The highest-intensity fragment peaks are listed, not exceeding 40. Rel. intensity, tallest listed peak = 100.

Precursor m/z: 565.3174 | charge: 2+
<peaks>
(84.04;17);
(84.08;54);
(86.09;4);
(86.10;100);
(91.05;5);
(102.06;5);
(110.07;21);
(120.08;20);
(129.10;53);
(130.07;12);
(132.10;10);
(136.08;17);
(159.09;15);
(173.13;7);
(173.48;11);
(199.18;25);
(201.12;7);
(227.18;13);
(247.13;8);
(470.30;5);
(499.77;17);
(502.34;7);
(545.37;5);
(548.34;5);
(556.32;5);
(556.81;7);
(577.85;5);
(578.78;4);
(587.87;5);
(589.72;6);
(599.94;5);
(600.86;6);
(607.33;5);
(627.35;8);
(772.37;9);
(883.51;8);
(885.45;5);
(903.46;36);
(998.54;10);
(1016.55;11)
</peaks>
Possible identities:
- ILDKLNWDL (prob. 0.99)
PTMs: none | Calculated monoisotopic mass: 1128.6179 Da | Share of listed intensity explained: 57% | Backbone bonds with an ion: 5 of 8 | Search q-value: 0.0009 | Neutral mass: 1128.620 Da
Identified fragments: 132.10 [y1]; 247.13 [y2]; 903.46 [y7]; 1016.55 [y8]; 227.18 [b2]; 470.30 [b4]; 883.51 [b7]; 998.54 [b8]; 499.77 [b8^2+]; 885.45 [y7-H2O]; 199.18 [a2]; 556.32 [precursor-H2O^2+]; 556.81 [precursor-NH3^2+]; 84.08 [Imm-K-NH3]; 86.10 [Imm-L/I]; 159.09 [Imm-W]

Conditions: Taxon: Homo sapiens. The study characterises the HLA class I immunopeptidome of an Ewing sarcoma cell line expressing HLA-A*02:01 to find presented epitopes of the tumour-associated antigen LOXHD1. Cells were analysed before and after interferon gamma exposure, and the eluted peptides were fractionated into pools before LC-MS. Recorded for this sample: run type: fraction series; strain: SK-N-MC expressing HLA-A*02:01; material: cells; health: Ewing sarcoma; treatment: interferon gamma; dose: 100 IU/mL; time: 24 h; extract: HLA class I peptides (bb7.2 immunoprecipitation); fraction: 10. Data were acquired on peptides that had not been treated with a protease. These are HCD spectra acquired on Orbitrap Fusion.